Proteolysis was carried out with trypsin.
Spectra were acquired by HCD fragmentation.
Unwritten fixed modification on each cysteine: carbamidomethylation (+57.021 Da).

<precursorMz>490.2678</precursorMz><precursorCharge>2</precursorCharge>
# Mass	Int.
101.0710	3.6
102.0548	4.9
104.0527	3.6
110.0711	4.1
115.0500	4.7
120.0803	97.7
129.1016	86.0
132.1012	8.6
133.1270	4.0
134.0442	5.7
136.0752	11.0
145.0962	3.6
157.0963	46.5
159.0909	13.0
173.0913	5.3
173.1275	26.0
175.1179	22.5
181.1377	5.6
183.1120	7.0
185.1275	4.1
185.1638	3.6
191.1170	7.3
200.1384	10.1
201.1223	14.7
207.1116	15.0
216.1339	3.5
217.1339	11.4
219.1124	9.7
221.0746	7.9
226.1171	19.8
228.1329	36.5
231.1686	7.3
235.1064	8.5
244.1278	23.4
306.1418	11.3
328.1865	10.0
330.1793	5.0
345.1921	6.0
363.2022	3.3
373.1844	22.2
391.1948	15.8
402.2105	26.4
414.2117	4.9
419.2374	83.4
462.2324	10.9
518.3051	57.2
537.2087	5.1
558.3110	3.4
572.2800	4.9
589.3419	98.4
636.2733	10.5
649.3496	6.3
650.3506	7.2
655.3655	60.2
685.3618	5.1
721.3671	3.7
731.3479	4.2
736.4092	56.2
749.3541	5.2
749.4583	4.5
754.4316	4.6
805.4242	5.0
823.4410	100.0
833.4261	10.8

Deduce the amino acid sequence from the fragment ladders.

For the precursor at m/z 490.2678 in charge state 2+, the neutral mass is 978.521 Da.

y ions, from the C-terminus, starting at water plus a proton (19.018):
y1 175.1179: +156.1001 = R
y3 419.2374: +244.1195 = maybe F + P, or L/I + M; order not shown
y4 518.3051: +99.0677 = V
y5 589.3419: +71.0368 = A
y6 736.4092: +147.0673 = F
y7 823.4410: +87.0318 = S
Remainder from the last y ion to MH+: 156.09 = maybe R, or G + V; order not shown

b series | from N-terminus | start H+ (1.007):
b? 157.0963: +156.0890 = maybe R, or G + V; order not shown
b? 244.1278: +87.0315 = S
b? 391.1948: +147.0670 = F
b? 462.2324: +71.0376 = A
b? 805.4242: +343.1918 = an unread stretch
From the end of the b ladder to the whole peptide (MH+, less water): 156.09 = R

Putting the steps together: (156.0890 Da)SFAV(244.1195 Da)R. This is not a full sequence.

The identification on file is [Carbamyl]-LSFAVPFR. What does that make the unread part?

156.0890: [Carbamyl]-L, 156.090 by calculation
244.1195: PF, 244.121 by calculation
Calculated mass 978.529 Da; observed 978.521 Da.

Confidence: 99%
What each peak is:
* 120.0803 = imm F
* 129.1016 = a1
* 157.0963 = b1
* 175.1179 = y1
* 191.1170 = int(FA-CO)
* 207.1116 = int(SF-CO)
* 216.1339 = a2
* 219.1124 = int(FA)
* 226.1171 = b2-H2O
* 235.1064 = int(SF)
* 244.1278 = b2
* 306.1418 = int(SFA)
* 363.2022 = a3
* 373.1844 = b3-H2O
* 391.1948 = b3
* 402.2105 = y3-NH3
* 419.2374 = y3
* 462.2324 = b4
* 518.3051 = y4
* 589.3419 = y5
* 736.4092 = y6
* 805.4242 = b7
* 823.4410 = y7